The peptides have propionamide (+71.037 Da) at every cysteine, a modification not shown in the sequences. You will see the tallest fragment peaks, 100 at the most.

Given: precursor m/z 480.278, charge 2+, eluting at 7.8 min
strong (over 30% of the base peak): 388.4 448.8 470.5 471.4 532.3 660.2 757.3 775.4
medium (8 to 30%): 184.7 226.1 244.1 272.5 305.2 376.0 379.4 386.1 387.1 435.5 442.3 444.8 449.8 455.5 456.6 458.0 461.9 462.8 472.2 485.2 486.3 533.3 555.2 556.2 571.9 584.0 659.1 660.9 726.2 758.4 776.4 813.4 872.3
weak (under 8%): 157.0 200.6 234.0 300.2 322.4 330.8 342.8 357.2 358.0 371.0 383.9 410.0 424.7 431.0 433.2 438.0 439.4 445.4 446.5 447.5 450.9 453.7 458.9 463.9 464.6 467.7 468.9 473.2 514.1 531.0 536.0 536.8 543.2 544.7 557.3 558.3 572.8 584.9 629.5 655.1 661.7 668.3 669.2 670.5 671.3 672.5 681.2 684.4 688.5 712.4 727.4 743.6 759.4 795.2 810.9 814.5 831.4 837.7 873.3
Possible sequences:
#1 ALDKGVAASK - secure, 99%
Modifications: none
Molecular formula: C41H74N12O14
Cleavages seen: 9 of 9
Source protein: Phosphate-binding protein (Defa_17540, A0ABQ0E9G3)
Position in protein: 171-180
Taxon: Desulfovibrio falkowii
Precursor neutral mass: 958.541 Da
Assigned peaks:
mz,ion
157.0,a2
234.0,y2
300.2,b3
305.2,y3
376.0,y4
388.4,y8 2+
444.8,y9 2+
485.2,b5
532.3,y6
533.3,y6 isotope
655.1,b7
660.2,y7
726.2,b8
727.4,b8 isotope
775.4,y8
776.4,y8 isotope
795.2,b9-H2O
813.4,b9
814.5,b9 isotope

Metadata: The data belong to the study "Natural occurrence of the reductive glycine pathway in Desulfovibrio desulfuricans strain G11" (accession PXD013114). Sample source (organism): Desulfovibrio falkowii. Recorded for this sample: strain: G11 (DSM 7057); material: cells; medium: heterotrophic (acetate/H2/CO2/sulphate); time: late exponential phase. Digestion enzyme: trypsin. Fragmentation by CID; spectra measured on LTQ Orbitrap. Fragment tolerance: 0.5 m/z.